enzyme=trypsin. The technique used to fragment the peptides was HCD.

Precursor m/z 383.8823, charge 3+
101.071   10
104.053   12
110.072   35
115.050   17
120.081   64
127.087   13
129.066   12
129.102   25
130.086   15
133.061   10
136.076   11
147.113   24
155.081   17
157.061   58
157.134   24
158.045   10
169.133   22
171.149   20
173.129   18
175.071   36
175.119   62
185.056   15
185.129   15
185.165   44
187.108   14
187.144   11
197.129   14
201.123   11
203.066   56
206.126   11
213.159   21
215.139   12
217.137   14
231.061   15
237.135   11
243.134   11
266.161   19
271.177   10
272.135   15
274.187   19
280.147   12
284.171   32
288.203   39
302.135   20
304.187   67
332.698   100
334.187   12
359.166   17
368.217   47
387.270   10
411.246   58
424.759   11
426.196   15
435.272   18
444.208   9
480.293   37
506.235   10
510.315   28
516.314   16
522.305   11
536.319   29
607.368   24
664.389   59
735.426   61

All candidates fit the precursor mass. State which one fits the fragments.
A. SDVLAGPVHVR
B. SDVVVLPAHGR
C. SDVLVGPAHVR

The answer is A.

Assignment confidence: 90%
Ion assignments: y6(2+) (332.70) | y5(2+) (304.19) | y1 (175.12) | y7 (735.43) | y6 (664.39) | y3 (411.25) | b2 (203.07) | y7(2+) (368.22) | VL-CO internal (185.17) | a2 (175.07) | Imm-H (110.07) | y4 (510.32) | y5 (607.37) | LA-CO internal (157.13) | PV-CO internal (169.13) | VL internal (213.16) | b3 (302.14) | y2 (274.19) | GP internal (155.08) | LA internal (185.13) | b2-H2O (185.06) | PV internal (197.13) | GP-CO internal (127.09) | AG internal (129.07) | PVH internal (334.19) | VH internal (237.14) | y3(2+) (206.13) | y8(2+) (424.76) | AG-CO internal (101.07)